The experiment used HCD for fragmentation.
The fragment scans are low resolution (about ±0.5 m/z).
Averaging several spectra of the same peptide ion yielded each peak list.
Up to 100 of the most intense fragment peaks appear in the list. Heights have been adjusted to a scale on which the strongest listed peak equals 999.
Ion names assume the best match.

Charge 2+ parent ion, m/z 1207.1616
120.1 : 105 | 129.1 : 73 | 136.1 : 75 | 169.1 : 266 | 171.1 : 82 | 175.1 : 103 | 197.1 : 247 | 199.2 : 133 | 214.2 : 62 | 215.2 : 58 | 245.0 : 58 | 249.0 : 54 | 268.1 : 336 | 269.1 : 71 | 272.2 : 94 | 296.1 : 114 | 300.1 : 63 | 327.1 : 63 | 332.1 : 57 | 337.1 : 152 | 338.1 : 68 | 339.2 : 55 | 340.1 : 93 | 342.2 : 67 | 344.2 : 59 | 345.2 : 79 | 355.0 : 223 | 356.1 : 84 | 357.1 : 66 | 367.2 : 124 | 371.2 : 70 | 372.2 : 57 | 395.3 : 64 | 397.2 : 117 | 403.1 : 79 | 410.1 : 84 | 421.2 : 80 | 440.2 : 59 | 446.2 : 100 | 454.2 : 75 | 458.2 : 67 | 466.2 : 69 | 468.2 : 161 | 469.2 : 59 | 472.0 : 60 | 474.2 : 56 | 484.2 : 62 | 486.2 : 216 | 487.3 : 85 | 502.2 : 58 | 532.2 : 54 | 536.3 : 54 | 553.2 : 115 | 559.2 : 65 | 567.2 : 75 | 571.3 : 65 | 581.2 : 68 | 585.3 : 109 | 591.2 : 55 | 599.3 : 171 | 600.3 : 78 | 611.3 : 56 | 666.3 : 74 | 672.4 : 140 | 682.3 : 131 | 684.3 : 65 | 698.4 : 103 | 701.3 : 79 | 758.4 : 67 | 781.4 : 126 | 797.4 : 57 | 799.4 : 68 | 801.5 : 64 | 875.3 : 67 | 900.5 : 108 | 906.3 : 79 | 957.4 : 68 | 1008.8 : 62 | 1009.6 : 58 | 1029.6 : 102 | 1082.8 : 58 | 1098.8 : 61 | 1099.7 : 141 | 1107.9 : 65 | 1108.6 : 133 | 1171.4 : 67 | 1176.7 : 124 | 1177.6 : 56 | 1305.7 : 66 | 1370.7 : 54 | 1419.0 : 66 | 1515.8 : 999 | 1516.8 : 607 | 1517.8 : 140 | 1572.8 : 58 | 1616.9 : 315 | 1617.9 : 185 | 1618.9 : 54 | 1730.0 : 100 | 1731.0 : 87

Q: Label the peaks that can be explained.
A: 175.1 y1 +R; 345.2 y3 +GL; 446.2 y4 +T; 559.2 y5 +L; 672.4 y6 +L; 801.5 y7 +E; 900.5 y8 +V; 1029.6 y9 +E; 1176.7 y10 +F; 1515.8 y13 +PNQ; 758.4 y13²⁺; 1616.9 y14 +T; 1730.0 y15 +L; 199.2 b2 +VV; 296.1 b3 +P; 395.3 b4 +V; 466.2 b5 +A; 553.2 b6 +S; 684.3 b7 +M; 797.4 b8 +L; 536.3 b6-NH3; 666.3 b7-H2O; 171.1 a2; 268.1 a3; 120.1 imm(F); 1177.6 y10 isotope; 1516.8 y13 isotope; 1617.9 y14 isotope; 1731.0 y15 isotope

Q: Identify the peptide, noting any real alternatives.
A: VVPVASMLTPNQFEVELLTGLR (0.99)

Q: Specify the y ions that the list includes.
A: y1, y3, y4, y5, y6, y7, y8, y9, y10, y13, y14 and y15.